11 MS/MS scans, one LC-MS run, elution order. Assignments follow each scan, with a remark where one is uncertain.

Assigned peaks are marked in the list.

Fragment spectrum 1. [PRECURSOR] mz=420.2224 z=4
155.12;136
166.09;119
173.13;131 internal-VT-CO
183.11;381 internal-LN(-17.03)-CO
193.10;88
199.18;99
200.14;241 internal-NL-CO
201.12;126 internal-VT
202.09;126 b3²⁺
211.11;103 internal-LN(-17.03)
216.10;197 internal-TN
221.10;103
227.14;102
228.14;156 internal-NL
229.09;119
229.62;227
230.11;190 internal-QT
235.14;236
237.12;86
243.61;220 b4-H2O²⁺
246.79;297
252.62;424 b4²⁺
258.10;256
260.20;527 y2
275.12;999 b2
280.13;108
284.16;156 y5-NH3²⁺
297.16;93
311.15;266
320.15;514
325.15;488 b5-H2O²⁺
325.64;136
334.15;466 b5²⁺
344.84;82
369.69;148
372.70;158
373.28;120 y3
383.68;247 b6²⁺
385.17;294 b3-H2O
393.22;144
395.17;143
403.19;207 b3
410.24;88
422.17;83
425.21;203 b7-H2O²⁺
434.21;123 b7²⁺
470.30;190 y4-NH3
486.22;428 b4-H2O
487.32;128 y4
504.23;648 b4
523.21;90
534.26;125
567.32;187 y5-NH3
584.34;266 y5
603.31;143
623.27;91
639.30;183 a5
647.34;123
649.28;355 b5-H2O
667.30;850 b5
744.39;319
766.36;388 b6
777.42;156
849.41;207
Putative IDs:
1. HHQTYVTNLN(-17.03)NLIK, 0.60
2. HHQTYVTNLNN(-17.03)LIK, 0.10
3. other, 0.30
These differ only in where the modification sits.

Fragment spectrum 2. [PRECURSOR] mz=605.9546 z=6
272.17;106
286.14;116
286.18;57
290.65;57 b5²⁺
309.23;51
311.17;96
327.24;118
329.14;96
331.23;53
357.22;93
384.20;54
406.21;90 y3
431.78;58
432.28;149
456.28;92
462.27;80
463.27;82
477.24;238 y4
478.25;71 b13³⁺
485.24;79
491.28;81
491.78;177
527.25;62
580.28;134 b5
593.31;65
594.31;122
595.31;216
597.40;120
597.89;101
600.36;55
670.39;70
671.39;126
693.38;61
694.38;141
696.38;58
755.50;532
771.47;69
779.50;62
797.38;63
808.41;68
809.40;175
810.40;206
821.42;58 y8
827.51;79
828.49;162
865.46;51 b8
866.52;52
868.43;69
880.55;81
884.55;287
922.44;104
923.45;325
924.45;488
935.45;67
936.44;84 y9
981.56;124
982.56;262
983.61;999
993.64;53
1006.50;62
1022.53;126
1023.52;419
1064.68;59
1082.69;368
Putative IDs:
1. GKEQHVSVPVSHFDEDKFESGHAFDGSSIAGW(+15.99)K, 0.35
2. other, 0.65

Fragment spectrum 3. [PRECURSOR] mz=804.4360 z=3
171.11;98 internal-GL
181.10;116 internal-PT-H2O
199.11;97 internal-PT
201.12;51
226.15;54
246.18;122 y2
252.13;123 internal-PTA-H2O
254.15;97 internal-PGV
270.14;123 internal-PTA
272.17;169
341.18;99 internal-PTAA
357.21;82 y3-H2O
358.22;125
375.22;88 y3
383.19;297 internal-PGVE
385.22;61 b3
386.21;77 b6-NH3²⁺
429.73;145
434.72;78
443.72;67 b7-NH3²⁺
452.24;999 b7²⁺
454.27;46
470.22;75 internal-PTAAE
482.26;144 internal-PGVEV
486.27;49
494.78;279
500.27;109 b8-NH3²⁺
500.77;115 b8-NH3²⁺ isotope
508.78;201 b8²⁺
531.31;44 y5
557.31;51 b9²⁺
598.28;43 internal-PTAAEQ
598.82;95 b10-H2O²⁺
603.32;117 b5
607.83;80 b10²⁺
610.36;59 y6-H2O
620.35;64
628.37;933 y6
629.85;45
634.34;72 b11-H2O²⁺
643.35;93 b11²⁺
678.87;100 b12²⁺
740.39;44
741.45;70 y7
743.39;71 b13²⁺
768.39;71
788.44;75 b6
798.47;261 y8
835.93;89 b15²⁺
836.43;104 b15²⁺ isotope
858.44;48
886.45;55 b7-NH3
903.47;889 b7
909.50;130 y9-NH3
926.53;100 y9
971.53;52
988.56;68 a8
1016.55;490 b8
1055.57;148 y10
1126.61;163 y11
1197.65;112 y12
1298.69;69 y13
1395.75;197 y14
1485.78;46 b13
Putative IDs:
1. RVEAFK(+57.02)DIPTAAEQGLPGVEVK, 0.90

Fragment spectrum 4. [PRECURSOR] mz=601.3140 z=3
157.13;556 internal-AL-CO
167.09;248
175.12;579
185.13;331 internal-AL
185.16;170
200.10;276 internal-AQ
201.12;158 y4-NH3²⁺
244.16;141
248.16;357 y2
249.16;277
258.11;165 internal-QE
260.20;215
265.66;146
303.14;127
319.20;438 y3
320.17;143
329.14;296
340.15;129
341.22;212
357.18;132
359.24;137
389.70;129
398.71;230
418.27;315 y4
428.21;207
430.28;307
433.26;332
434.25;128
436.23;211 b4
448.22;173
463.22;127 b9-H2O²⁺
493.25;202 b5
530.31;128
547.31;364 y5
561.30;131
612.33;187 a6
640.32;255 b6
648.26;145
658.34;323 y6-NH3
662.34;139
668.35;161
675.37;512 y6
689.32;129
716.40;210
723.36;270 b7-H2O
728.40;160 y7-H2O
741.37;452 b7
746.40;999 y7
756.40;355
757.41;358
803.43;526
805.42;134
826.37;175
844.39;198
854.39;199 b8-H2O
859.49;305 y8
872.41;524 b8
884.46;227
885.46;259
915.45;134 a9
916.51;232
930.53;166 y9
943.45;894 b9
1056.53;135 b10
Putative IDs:
1. AGLH(+57.02)GFTMALAQEVATK, 0.55
2. (+57.02)-AGLHGFTMALAQEVATK, 0.15
3. other, 0.30
These differ only in where the modification sits.

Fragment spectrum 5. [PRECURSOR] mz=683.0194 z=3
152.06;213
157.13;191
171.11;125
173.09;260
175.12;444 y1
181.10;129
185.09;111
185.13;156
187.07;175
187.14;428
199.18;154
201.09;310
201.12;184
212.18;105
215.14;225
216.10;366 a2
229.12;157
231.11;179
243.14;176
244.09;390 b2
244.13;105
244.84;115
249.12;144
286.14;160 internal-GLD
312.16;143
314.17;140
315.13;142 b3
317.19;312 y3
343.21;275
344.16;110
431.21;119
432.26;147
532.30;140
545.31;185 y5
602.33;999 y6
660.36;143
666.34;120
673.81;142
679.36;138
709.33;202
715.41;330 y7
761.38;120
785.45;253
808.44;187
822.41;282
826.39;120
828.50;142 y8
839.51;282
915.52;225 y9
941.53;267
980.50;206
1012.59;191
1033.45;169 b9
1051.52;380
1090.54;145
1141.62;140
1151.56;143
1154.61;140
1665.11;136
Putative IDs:
1. (+57.02)-DAANDKPTYVSLLGLDAAR, 0.65
2. other, 0.35

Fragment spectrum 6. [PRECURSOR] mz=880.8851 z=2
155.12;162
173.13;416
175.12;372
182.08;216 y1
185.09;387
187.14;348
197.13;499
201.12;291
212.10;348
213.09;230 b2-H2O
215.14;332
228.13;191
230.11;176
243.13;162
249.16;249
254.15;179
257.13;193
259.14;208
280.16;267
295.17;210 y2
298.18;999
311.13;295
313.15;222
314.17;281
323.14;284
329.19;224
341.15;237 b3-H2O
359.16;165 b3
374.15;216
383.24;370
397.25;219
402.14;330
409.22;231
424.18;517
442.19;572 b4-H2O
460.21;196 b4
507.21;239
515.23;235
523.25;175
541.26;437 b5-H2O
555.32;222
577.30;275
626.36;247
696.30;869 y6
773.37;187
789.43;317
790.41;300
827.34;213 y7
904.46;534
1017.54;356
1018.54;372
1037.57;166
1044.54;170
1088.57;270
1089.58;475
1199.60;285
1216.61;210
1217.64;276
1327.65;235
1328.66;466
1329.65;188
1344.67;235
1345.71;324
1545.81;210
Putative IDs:
1. ETQTVFGGNMPSGC(+57.02)LY, 0.90

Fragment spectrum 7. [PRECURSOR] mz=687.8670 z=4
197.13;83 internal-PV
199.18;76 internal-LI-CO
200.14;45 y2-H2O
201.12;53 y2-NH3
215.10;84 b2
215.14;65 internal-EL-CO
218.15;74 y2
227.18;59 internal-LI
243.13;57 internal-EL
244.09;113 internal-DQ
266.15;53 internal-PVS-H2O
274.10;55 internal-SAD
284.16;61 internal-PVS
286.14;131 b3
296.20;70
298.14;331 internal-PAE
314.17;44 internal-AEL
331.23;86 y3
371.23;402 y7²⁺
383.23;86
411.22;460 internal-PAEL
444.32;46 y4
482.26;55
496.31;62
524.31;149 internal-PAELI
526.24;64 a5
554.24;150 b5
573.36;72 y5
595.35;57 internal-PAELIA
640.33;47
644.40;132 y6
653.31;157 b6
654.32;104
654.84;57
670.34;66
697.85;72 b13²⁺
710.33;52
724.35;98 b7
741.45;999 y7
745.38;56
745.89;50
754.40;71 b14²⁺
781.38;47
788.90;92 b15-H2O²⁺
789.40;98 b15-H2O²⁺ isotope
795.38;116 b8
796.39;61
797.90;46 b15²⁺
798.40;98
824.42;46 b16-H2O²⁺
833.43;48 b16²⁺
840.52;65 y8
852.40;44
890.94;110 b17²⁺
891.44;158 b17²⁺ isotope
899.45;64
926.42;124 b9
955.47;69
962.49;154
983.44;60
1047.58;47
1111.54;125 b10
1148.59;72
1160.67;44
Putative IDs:
1. DVAMHVAAMK(+57.02)PVSLSADQVPAELIAK, 0.70
2. other, 0.30

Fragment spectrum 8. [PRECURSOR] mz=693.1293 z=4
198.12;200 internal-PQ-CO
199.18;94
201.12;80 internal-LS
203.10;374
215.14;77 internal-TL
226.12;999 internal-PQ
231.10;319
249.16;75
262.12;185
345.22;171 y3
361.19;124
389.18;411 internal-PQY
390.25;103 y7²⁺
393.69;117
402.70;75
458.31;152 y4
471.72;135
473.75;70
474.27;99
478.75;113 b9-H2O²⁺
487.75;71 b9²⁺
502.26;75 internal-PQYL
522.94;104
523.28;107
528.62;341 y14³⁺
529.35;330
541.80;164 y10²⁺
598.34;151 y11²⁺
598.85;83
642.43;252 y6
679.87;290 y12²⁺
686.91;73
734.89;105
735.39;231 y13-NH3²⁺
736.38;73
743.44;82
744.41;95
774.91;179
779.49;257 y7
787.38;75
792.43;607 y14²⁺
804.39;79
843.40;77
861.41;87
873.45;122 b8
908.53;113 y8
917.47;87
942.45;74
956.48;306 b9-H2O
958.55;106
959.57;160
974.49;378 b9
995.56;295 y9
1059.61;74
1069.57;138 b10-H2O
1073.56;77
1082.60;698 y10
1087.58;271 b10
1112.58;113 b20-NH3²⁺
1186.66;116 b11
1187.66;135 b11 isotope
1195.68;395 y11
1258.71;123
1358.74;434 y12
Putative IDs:
1. LGPAAK(+57.02)DYTLVPQYLSSEHLALGIR, 0.60
2. other, 0.40

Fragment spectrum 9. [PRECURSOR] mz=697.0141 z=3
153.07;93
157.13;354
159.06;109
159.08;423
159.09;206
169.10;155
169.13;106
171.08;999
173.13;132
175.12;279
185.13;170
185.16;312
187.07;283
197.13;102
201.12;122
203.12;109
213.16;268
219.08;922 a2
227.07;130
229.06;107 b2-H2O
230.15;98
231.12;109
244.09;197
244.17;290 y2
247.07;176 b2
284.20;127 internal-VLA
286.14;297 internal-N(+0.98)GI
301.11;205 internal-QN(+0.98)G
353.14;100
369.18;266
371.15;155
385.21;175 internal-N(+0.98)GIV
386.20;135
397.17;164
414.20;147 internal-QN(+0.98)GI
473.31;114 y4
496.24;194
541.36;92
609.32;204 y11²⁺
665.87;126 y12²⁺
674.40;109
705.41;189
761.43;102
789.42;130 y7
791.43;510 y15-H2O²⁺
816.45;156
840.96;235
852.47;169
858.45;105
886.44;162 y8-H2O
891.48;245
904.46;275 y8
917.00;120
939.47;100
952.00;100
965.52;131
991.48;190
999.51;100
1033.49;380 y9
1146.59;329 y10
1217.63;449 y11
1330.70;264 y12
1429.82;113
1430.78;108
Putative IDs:
1. DMQN(+0.98)GIVLAIEDMNATKPK, 0.85
2. other, 0.15

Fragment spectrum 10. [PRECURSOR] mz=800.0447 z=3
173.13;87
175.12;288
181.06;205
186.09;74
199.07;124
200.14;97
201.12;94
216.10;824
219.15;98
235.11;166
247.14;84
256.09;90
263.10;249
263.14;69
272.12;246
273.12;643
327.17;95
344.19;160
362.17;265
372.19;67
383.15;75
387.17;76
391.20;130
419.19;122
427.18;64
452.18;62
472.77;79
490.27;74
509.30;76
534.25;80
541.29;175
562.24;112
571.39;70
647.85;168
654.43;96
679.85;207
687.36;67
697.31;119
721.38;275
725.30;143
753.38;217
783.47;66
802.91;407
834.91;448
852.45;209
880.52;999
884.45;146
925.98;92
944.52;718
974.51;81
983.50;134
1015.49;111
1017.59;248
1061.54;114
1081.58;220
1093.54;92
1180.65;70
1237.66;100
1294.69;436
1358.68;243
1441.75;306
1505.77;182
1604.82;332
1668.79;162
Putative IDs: unknown

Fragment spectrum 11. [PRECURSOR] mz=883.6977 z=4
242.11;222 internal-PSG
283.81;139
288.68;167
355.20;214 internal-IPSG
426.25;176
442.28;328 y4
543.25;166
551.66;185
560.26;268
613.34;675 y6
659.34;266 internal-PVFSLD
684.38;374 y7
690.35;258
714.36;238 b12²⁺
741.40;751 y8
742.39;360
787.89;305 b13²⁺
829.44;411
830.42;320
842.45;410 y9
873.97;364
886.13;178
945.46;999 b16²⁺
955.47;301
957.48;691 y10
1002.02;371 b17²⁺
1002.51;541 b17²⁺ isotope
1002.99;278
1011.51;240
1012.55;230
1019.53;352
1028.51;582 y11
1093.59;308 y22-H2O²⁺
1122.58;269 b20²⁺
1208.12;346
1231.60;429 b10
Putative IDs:
1. WIDHLNN(+0.98)SHLPVFSLDIPSGLFADTGAGNPAVR, 0.40
2. WIDHLN(+0.98)NSHLPVFSLDIPSGLFADTGAGNPAVR, 0.40
3. other, 0.20
These differ only in where the modification sits.

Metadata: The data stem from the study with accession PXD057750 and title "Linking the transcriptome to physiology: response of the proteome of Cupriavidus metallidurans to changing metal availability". The sample originates from Cupriavidus metallidurans CH34. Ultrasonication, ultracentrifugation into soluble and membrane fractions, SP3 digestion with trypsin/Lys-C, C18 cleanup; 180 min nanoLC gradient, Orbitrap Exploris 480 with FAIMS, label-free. Recorded for this sample: medium: Tris-buffered mineral salt medium with sodium gluconate. Proteins were cut into peptides with trypsin. Instrument: Orbitrap Exploris 480 (fragmentation by HCD).